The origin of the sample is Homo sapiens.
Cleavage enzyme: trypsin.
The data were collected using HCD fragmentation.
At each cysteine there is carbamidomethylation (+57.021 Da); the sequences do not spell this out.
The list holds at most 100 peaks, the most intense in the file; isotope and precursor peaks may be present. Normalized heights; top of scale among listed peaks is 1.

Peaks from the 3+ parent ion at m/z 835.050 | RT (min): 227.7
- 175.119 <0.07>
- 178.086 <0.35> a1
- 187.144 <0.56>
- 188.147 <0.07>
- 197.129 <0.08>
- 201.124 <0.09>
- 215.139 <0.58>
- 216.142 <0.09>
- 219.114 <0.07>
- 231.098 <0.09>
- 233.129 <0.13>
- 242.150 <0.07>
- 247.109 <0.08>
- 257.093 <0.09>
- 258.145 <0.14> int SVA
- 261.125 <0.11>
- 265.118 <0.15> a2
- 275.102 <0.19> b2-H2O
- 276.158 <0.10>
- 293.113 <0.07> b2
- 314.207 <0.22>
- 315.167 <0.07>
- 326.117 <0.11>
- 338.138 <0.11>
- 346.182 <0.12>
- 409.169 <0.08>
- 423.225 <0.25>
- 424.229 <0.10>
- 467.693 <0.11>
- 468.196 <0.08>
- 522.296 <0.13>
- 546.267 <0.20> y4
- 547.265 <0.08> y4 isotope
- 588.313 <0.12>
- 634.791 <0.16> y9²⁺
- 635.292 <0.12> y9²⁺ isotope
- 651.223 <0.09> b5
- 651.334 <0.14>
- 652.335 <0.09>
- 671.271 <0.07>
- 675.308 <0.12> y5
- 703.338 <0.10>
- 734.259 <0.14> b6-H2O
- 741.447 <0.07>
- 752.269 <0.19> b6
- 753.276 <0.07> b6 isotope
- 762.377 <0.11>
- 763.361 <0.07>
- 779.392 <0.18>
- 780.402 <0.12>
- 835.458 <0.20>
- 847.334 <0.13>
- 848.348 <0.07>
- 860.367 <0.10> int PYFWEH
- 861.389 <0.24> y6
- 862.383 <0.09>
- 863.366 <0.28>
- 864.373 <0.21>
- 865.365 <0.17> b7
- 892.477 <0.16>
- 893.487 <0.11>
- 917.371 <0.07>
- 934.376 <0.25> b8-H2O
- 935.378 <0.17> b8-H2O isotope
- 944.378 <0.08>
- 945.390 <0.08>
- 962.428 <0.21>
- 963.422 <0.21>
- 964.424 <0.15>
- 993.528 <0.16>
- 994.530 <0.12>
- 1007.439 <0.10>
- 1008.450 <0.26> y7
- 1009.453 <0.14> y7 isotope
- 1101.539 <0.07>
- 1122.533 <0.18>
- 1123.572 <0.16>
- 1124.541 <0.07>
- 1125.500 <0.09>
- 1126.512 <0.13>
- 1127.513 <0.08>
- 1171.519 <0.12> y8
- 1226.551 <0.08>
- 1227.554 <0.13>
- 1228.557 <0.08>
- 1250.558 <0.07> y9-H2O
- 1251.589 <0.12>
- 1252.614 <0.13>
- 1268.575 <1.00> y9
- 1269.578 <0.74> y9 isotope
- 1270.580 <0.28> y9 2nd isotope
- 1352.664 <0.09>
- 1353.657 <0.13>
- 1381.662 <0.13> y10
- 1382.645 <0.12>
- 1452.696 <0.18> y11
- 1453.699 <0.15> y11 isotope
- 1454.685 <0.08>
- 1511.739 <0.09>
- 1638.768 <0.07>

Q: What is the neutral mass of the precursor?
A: Neutral mass = 3 × (m/z − 1.00728) = 2502.128 Da.

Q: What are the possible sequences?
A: {"(ac)-YSNEDTLSVALPYFWEHFDK": "99%"}

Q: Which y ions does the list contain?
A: y4, y5, y6, y7, y8, y9, y10 and y11.